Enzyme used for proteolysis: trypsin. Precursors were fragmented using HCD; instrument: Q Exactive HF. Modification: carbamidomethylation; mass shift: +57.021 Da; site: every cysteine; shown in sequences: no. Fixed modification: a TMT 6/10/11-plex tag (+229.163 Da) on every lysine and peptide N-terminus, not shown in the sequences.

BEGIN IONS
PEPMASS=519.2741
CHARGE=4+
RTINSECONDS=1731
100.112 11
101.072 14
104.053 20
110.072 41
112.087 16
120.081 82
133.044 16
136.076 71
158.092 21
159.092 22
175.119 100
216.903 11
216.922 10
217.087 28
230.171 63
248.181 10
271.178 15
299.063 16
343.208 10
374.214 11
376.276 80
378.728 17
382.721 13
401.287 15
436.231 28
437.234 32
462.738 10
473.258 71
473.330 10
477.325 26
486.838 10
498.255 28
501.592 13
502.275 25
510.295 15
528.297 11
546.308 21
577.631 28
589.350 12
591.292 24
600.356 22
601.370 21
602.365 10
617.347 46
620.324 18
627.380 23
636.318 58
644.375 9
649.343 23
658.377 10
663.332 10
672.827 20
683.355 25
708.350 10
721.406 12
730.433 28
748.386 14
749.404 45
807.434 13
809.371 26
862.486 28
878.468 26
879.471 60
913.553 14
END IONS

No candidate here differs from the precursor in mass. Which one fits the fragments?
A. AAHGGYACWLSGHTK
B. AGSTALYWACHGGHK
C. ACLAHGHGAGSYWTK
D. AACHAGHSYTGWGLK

B = AGSTALYWACHGGHK. Ion types: b and y; matched: 2 for A, 10 for B, 3 for C and 1 for D.

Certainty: 0.99
Peak annotations:
110.072	immonium H
133.044	immonium C(cam)
136.076	immonium Y
159.092	immonium W
230.171	whole tag
374.214	y5-NH3++
376.276	y1+
382.721	y5++
462.738	y6++
498.255	y7++
528.297	b4-H2O+
546.308	b4+
589.350	a5+
591.292	y8++
617.347	b5+
627.380	y4+
672.827	y9++
730.433	b6+
Probably mixed in: GADFQCFQQAR, 3+, precursor 519.59. Ions: y1+ 175.119, b3+ 473.258, y4+ 502.275, b4+ 620.324, y5+ 649.343, b5+ 748.386, y6+ 809.371